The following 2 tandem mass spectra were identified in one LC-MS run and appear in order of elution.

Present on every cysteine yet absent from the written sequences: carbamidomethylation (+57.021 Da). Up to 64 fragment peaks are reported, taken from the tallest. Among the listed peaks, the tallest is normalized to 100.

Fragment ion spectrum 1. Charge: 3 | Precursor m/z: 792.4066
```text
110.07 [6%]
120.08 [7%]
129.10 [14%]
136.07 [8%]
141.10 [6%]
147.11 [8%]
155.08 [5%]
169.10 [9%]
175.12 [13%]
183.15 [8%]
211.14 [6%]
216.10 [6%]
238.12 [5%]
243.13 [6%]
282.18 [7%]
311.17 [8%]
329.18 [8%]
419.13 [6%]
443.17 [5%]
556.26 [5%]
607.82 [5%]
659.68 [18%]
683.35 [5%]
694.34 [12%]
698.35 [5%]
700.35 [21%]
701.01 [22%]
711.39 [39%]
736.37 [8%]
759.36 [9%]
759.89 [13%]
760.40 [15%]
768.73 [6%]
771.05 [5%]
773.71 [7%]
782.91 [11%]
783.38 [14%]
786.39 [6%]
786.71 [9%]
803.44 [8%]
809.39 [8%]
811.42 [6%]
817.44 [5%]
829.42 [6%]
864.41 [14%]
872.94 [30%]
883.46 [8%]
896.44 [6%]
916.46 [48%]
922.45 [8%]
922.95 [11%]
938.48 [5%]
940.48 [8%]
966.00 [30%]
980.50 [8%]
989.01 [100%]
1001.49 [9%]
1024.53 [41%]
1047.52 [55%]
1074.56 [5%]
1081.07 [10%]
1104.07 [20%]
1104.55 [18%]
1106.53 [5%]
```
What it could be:
1. APIYVSSWAVQVSQGNREVER - good
PTMs: none; Chemical formula: C104H163N31O33; Backbone bonds with an ion: 10 of 20
Annotated peaks:
y_1 +R 175.12
y_13^2 736.37
y_14^2 +W 829.42
y_15^2 +S 872.94
y_16^2 +S 916.46
y_17^2 +V 966.00
y_18^2 +Y 1047.52
y_19^2 +I 1104.07
y_20^3 +P 768.73
b_2 +AP 169.10
b_3 +I 282.18
b_10 1074.56
a_2 141.10
imm Y 136.07

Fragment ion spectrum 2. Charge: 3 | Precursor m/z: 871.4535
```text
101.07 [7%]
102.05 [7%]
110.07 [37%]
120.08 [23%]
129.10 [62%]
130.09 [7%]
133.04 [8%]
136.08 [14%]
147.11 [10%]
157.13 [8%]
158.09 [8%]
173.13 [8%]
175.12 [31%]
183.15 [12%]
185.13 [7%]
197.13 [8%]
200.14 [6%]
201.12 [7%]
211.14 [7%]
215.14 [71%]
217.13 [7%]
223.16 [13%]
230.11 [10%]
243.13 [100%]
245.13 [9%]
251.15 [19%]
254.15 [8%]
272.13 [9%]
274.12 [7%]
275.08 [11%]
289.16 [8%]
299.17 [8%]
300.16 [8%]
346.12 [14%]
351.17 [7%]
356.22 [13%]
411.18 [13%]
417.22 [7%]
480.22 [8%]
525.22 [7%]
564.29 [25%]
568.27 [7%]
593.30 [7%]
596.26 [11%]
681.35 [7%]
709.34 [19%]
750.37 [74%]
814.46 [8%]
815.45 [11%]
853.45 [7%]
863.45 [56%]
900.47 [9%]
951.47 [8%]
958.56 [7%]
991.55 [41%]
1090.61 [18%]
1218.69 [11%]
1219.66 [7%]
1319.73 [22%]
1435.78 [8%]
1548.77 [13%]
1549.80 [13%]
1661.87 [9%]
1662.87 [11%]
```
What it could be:
1. IEIANCLHLNDTQVKIWFQNR - firm
PTMs: only the fixed ones; Chemical formula: C116H182N34O33S; Backbone bonds with an ion: 14 of 20
Annotated peaks:
y_1 +R 175.12
y_2 +N 289.16
y_3 +Q 417.22
y_4 +F 564.29
y_5 +W 750.37
y_6 +I 863.45
y_7 +K 991.55
y_8 +V 1090.61
y_9 +Q 1218.69
y_10 +T 1319.73
y_12 +ND 1548.77
y_13 +L 1661.87
b_2 +IE 243.13
b_3 +I 356.22
b_8 951.47
y_1-NH3 158.09
y_2-NH3 272.13
a_2 215.14
IA-CO internal 157.13
IA internal 185.13
LH-CO internal 223.16
TQ internal 230.11
LH internal 251.15
CL internal 274.12
NC internal 275.08
IAN internal 299.17
ANC internal 346.12
CLH internal 411.18
HLND internal 480.22
NCLH internal 525.22
imm Q 101.07
imm E 102.05
imm H 110.07
imm F 120.08
imm C(cam) 133.04
y_13 isotope 1662.87

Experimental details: The sample: run type: standard. Fragmentation used: HCD. These are synthetic peptides, not a digest.